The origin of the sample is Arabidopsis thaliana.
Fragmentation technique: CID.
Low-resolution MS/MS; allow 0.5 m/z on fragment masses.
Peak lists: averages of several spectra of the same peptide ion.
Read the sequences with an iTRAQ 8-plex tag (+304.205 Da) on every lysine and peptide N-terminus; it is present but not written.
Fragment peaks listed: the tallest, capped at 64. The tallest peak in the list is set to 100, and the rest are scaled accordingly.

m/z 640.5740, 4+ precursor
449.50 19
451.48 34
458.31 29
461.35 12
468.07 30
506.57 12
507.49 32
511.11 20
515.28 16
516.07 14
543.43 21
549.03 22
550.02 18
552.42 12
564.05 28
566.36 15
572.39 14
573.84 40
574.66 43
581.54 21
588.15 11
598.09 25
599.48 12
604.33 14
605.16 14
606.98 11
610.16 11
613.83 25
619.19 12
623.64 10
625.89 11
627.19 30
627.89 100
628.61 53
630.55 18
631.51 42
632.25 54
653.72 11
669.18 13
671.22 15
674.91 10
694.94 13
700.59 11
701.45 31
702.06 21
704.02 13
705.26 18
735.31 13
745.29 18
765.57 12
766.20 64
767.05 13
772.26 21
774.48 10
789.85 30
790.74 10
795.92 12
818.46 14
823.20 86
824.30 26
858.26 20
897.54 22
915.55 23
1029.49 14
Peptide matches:
- AHAESVNLQFENPLDENTAR [0.90]
Modified residues: only the fixed ones
Formula: C102[13C]7H171N32[15N]O38
Calculated mass: 2558.2668 Da
Share of listed intensity explained: 30%
Bonds covered: 9 of 19
Order not shown by the fragments: A1-N7, D15-E16, N17-R20
Annotation: 461.35 = y4, 507.49 = b7(2+), 564.05 = b8(2+), 566.36 = b3-H2O, 627.89 = b9(2+), 701.45 = b10(2+), 705.26 = y6, 766.20 = b11(2+), 818.46 = y7, 823.20 = b12(2+), 915.55 = y8, 1029.49 = y9